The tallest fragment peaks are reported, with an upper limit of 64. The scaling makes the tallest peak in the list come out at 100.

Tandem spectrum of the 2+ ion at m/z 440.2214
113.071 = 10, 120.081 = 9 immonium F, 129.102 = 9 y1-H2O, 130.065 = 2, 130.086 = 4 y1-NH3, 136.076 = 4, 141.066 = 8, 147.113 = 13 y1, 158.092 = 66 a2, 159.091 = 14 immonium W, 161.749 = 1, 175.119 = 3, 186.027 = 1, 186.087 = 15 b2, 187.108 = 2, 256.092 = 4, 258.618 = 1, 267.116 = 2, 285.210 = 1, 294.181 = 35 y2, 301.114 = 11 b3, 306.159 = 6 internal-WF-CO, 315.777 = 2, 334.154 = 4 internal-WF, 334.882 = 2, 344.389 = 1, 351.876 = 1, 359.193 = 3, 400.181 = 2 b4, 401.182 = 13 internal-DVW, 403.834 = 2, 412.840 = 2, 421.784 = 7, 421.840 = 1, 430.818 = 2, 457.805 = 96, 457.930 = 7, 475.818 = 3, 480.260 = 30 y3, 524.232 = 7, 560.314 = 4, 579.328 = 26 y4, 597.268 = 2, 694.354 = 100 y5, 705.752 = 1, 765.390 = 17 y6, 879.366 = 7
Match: [Carbamidomethyl]-GADVWFK (likely, 80%)
Precursor neutral mass: 878.428 Da

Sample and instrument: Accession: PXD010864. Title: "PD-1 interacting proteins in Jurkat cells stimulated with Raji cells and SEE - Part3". Organism(s): Homo sapiens. Sample details: strain: Jurkat T cells with Raji B cells; material: cell lysate; extract: Strep-Tactin affinity purification of PD-1 complexes. Cleaved with trypsin. Instrument | Orbitrap Fusion Lumos. Fragment m/z values are singly charged equivalents where a charge could be assigned, and as recorded otherwise.